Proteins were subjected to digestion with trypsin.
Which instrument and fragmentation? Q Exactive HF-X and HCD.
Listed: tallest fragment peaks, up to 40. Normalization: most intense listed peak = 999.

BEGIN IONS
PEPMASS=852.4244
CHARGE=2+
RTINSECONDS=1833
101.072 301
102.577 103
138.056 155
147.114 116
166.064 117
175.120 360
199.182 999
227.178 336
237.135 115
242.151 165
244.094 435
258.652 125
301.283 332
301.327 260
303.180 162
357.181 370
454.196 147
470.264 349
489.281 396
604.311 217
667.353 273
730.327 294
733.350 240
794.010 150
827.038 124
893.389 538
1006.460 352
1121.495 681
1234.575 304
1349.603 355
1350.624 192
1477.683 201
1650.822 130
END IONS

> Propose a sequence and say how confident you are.
IIQDIDLC[+57.0215]EN[+0.9840]SVQR (prob. 0.99)

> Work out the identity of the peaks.
175.120 is y1, 303.180 is y2, 489.281 is y4, 604.311 is y5, 733.350 is y6, 893.389 is y7, 1006.460 is y8, 1121.495 is y9, 1234.575 is y10, 1349.603 is y11, 1477.683 is y12, 227.178 is b2, 470.264 is b4, 730.327 is y12-H2O++, 199.182 is a2, 242.151 is IQ internal, 244.094 is QD internal, 357.181 is IQD internal, 101.072 is imm(Q)

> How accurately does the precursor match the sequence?
The calculated value is m/z 852.4171, and the resulting error is +8.6 ppm.